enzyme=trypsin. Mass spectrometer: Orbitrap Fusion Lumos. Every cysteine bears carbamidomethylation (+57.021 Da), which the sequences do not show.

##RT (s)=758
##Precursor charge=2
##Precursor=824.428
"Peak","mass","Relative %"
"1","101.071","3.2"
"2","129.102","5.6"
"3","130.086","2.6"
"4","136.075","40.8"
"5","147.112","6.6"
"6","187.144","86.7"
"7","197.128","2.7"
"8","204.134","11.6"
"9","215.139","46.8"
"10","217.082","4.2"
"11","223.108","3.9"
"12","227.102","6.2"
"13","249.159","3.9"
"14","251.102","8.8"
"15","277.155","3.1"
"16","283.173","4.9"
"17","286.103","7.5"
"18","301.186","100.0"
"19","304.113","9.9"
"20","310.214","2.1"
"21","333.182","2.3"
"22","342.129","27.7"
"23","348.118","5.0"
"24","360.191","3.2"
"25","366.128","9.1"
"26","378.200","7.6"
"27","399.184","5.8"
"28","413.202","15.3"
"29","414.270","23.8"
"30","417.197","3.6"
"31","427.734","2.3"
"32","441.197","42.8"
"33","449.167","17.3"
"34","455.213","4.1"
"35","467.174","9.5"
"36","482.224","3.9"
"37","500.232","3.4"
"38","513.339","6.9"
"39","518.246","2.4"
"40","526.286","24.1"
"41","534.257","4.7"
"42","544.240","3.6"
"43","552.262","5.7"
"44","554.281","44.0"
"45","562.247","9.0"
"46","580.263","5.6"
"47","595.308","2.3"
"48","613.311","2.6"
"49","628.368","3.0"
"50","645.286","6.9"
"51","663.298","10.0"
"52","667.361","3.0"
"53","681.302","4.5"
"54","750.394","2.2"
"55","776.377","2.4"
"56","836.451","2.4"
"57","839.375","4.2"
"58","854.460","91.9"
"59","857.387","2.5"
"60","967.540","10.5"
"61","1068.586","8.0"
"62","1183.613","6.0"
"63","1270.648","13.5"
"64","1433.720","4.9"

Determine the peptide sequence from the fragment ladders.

The precursor is at m/z 824.428, its charge is 2+, and its neutral mass is 1646.841 Da.

y ions read from the C-terminal end; the starting point is water plus a proton (19.018):
y1 147.112: +128.094 = K
y2 204.134: +57.022 = G
y3 301.186: +97.052 = P
y4 414.270: +113.084 = L/I
y5 513.339: +99.069 = V
y6 628.368: +115.029 = D
y8 854.460: +226.092 = a gap that may be E + P (this step gives no order)
y9 967.540: +113.080 = L/I
y10 1068.586: +101.046 = T
y11 1183.613: +115.027 = D
y12 1270.648: +87.035 = S
y13 1433.720: +163.072 = Y
From the final y ion to the whole peptide (MH+): 214.13 = a gap that may be L/I + T (this step gives no order)

b series (read from the N-terminus; start 1.007, a proton):
b2 215.139: +214.132 = a gap that may be L/I + T (this step gives no order)
b3 378.200: +163.061 = Y
b5 580.263: +202.063 = a gap that may be A + M, or D + S (this step gives no order)
b6 681.302: +101.039 = T

Combined: [gap 214.132]YSDTL[gap 226.092]DVLPGK. These steps give only the mass of each gap. L is written for L/I.

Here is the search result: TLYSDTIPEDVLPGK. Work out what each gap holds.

TL weighs 214.132, for the gap of 214.132.
PE weighs 226.095, for the gap of 226.092.
Total: 1646.840 Da calculated, 1646.841 Da from the precursor.

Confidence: 0.99
Matched peaks: 129.102 (y_1-18), 130.086 (y_1-17), 136.075 (Y immonium), 147.112 (y_1), 187.144 (a_2), 197.128 (b_2-18), 204.134 (y_2), 215.139 (b_2), 217.082 (DT internal), 223.108 (YS-28 internal), 227.102 (PE internal), 249.159 (LY-28 internal), 251.102 (YS internal), 277.155 (LY internal), 283.173 (y_3-18), 286.103 (SDT-18 internal), 301.186 (y_3), 304.113 (SDT internal), 310.214 (VLP internal), 342.129 (PED internal), 348.118 (YSD-18 internal), 360.191 (b_3-18), 366.128 (YSD internal), 378.200 (b_3), 414.270 (y_4), 417.197 (SDTI internal), 427.734 (y_8^2+), 441.197 (PEDV internal), 455.213 (IPED internal), 467.174 (YSDT internal), 513.339 (y_5), 526.286 (y_10-17^2+), 552.262 (a_5), 554.281 (PEDVL internal), 562.247 (b_5-18), 580.263 (b_5), 628.368 (y_6), 663.298 (b_6-18), 681.302 (b_6), 776.377 (b_7-18), 836.451 (y_8-18), 854.460 (y_8), 967.540 (y_9), 1068.586 (y_10), 1183.613 (y_11), 1270.648 (y_12), 1433.720 (y_13)